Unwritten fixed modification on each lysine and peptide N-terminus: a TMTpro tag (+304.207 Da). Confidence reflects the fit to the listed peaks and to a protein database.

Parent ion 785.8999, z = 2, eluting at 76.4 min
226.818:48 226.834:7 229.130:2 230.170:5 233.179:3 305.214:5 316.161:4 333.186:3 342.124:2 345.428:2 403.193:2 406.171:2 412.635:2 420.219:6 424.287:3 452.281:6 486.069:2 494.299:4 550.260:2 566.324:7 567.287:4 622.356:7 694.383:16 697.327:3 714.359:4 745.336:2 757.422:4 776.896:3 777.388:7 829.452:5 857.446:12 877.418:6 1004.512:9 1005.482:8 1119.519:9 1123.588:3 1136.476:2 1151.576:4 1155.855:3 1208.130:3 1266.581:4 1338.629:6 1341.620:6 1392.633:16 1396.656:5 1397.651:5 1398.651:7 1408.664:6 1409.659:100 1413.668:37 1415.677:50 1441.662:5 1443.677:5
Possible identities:
* FNQYFFSSAR (very high)
Modified residues: only the fixed ones; Molecular formula: C68[13C]7H104N16[15N]2O19; Monoisotopic mass: 1569.7901 Da; Mass error: -3.1 ppm; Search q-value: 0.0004; Protein: Uncharacterized protein (Bd2043, Q6MLG8); Position in protein: 107-116; Observed mass: 1569.785 Da; Residues whose order the peaks leave open: S8-R10
Fragment annotation: 333.19 y3, 420.22 y4, 567.29 y5, 714.36 y6, 877.42 y7, 1005.48 y8, 1119.52 y9, 452.28 b1, 566.32 b2, 694.38 b3, 857.45 b4, 1004.51 b5, 1151.58 b6, 229.13 y2-NH3, 316.16 y3-NH3, 403.19 y4-NH3, 550.26 y5-NH3, 697.33 y6-NH3, 424.29 a1, 829.45 a4, 1123.59 a6, 776.90 precursor-H2O++, 777.39 precursor-NH3++, 406.17 int NQY, 305.21 cleaved tag

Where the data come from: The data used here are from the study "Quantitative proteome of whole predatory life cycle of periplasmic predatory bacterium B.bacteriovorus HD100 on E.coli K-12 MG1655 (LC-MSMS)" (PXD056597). Biological source: Bdellovibrio bacteriovorus HD100. Recorded for this sample: strain: HD100 and K-12 MG1655; material: cell pellet; genotype: wild type; medium: Ca/HEPES buffer. The protease here was trypsin. MS instrument: Orbitrap Fusion Lumos.